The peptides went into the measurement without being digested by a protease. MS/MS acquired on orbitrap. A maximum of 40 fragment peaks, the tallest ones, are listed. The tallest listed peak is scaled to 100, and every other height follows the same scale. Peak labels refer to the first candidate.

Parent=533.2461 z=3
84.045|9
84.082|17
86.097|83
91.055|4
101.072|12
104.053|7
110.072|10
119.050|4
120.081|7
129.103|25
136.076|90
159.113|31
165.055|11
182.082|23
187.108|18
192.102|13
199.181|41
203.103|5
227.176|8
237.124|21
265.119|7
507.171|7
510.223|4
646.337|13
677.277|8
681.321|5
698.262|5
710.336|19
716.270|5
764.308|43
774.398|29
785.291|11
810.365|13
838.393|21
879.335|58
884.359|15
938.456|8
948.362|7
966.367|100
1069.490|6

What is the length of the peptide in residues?
It contains 12 residues.

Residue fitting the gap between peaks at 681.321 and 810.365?
The peaks are 129.044 apart, matching glutamate (E) with residue mass 129.043.

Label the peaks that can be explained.
182.082 -> y1 | 681.321 -> y5 | 810.365 -> y6 | 938.456 -> y7 | 265.119 -> b2 | 237.124 -> a2 | 84.045 -> E-H2O immonium | 84.082 -> K-NH3 immonium | 104.053 -> M immonium | 136.076 -> Y immonium

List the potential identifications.
YTTYMKEEVDRY (confident)

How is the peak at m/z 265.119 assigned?
m/z 265.119 is due to b2, that is, the first 2 residues (YT), charge 1+.

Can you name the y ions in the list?
y1, y5, y6 and y7.

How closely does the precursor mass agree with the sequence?
The theoretical value, m/z 533.2449, yields a relative error of +2.2 ppm.

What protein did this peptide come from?
Acetyl-CoA carboxylase 1 (ACACA, Q13085), residues 723 to 734.